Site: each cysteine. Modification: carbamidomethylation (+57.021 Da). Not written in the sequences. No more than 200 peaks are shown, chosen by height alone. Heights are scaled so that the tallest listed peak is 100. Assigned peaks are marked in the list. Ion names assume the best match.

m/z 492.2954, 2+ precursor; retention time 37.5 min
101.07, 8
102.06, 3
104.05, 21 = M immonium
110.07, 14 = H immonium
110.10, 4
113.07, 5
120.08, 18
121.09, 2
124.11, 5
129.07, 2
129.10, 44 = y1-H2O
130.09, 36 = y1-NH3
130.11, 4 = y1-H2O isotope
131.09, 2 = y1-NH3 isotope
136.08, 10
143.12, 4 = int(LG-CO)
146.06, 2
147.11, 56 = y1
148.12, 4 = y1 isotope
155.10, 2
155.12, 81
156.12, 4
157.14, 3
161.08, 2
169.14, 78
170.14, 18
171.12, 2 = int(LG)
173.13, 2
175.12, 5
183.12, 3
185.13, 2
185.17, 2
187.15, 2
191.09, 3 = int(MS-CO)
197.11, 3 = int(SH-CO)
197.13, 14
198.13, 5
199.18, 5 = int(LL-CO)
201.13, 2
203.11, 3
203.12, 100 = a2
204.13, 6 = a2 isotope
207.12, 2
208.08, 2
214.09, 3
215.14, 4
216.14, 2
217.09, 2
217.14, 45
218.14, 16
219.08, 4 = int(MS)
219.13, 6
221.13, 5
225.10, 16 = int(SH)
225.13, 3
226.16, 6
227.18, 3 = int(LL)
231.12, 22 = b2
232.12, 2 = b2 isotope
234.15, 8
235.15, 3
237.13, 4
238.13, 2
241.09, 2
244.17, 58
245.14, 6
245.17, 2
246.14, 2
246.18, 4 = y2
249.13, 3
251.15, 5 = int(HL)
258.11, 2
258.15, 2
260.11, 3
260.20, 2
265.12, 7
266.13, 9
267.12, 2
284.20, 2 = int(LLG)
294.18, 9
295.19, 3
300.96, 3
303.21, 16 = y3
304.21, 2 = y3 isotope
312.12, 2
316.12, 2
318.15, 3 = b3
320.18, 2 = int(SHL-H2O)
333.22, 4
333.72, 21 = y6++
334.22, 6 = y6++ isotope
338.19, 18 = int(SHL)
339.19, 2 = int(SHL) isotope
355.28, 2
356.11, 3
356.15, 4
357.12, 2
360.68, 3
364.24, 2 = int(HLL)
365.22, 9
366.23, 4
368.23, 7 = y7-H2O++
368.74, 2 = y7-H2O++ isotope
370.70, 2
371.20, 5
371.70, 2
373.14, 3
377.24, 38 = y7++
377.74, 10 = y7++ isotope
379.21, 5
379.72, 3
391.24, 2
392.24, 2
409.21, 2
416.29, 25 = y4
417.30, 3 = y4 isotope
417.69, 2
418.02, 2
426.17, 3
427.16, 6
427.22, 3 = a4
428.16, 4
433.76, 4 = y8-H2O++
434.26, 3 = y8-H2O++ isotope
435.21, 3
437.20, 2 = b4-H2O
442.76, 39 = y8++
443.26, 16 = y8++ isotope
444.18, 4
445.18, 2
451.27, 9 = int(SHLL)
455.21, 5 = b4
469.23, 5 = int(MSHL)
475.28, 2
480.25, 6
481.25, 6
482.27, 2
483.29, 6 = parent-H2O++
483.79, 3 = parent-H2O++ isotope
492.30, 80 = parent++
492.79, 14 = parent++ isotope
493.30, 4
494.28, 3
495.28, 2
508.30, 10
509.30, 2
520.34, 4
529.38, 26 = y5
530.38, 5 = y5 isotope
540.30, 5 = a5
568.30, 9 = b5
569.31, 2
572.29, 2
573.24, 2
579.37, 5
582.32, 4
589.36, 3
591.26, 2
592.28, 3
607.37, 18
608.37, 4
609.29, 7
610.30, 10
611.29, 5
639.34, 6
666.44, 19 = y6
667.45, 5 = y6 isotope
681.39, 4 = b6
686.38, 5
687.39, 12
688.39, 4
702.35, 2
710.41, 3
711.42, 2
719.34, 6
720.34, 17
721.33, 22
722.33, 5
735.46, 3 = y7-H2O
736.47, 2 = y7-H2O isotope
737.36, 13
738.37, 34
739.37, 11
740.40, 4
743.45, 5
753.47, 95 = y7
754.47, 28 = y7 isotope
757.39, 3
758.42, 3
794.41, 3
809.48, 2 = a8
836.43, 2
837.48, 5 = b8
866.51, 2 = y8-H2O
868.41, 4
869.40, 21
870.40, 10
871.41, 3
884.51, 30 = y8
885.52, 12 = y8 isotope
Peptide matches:
1. VMSHLLGVK (confidence 99%)
Calculated mass: 982.5634 Da; Cleavages seen: 8 of 8; Organism: Carnobacterium maltaromaticum
Probable second peptide in the scan: LMQEDAFK/2 at m/z 491.24, with 245.14 (b2); 294.18 (y2); 365.22 (y3); 480.25 (y4); 609.29 (y5); 737.36 (y6)

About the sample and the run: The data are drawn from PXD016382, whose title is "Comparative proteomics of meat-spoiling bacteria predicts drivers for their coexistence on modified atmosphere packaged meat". The sample: material: bacterial cells; medium: meat simulation medium; time: exponential growth phase. Digestion protease: trypsin. How were the spectra acquired? On Q Exactive HF-X, using HCD.